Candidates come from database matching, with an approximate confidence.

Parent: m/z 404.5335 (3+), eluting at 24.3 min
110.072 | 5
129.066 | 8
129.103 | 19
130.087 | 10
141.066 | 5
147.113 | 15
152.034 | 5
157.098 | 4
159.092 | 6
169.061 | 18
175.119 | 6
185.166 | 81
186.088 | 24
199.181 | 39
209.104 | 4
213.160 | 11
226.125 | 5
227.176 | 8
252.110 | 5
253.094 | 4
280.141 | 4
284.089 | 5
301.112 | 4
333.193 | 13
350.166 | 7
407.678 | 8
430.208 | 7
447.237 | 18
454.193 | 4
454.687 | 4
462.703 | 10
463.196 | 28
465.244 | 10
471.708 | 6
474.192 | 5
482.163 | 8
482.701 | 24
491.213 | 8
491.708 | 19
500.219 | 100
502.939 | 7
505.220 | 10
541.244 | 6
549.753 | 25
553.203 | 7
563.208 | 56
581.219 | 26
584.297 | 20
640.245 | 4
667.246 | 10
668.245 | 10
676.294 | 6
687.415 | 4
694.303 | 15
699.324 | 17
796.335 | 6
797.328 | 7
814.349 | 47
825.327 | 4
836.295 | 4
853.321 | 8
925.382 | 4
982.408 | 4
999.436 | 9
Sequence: LVGQDDHNWK (99%)
Modifications: none
Chemical formula: C53H78N16O17
Theoretical neutral mass: 1210.5731 Da
Share of listed intensity explained: 63%
Bond coverage: 9 of 9
Precursor neutral mass: 1210.579 Da
Ions assigned:
  110.072 immonium H
  129.103 y1-H2O
  130.087 y1-NH3
  147.113 y1
  157.098 int(VG)
  159.092 immonium W
  185.166 a2
  186.088 int(GQ)
  213.160 b2
  252.110 int(HN)
  253.094 int(DH)
  333.193 y2
  350.166 y5 2+
  407.678 y6 2+
  430.208 y3-NH3
  447.237 y3
  462.703 y7-H2O 2+
  463.196 y7-NH3 2+
  471.708 y7 2+
  482.163 int(DDHN)
  491.213 y8-H2O 2+
  491.708 y8-NH3 2+
  500.219 y8 2+
  541.244 y9-NH3 2+
  549.753 y9 2+
  584.297 y4
  699.324 y5
  796.335 y6-H2O
  797.328 y6-NH3
  814.349 y6
  925.382 y7-NH3
  982.408 y8-NH3
  999.436 y8

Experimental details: Sample: Homo sapiens. Precursors were fragmented using HCD.